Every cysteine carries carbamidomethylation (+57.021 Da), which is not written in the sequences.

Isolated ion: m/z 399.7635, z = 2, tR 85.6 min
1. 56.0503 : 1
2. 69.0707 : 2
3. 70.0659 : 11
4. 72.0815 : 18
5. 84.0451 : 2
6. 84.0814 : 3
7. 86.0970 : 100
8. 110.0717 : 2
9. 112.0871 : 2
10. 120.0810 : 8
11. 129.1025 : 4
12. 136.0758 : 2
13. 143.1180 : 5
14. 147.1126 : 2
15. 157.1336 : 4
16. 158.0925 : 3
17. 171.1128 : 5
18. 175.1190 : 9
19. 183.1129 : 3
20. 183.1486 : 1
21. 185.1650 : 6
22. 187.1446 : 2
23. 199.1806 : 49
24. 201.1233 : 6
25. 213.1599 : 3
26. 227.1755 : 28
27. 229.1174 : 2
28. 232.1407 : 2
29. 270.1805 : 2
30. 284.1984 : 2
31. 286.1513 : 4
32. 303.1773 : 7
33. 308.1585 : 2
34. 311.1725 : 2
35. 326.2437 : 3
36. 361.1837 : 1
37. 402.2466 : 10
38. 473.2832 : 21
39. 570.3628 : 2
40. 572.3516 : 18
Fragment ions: 72.0815 = imm. V, 86.0970 = imm. L/I, 112.0871 = imm. R-17, 143.1180 = internal-VA-28, 158.0925 = y1-17, 171.1128 = internal-VA, 175.1190 = y1, 185.1650 = internal-LV-28, 199.1806 = a2, 213.1599 = internal-LV, 227.1755 = b2, 232.1407 = y2, 270.1805 = internal-VAV, 284.1984 = internal-LVA, 286.1513 = y3-17, 303.1773 = y3, 326.2437 = b3, 402.2466 = y4, 473.2832 = y5, 572.3516 = y6
Possible identities:
#1 ILVAVAGR (prob. 0.99)
Precursor mass error: +0.2 ppm; Bond coverage: 6 of 7; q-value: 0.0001; Measured neutral mass: 797.512 Da; Order taken from the database: none

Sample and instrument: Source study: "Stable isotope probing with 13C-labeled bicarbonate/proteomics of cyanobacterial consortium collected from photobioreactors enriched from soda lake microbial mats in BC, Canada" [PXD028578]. The sample: organism: cyanobacterial consortium (Candidatus Phormidium alkaliphilum with heterotrophic bacteria); material: cell pellet; treatment: 13C-bicarbonate (2% 13C); setting: stirred photobioreactor, 16:8 h light:dark. Cleavage enzyme: trypsin. The fragmentation method was HCD, and the measurements were made on Q Exactive.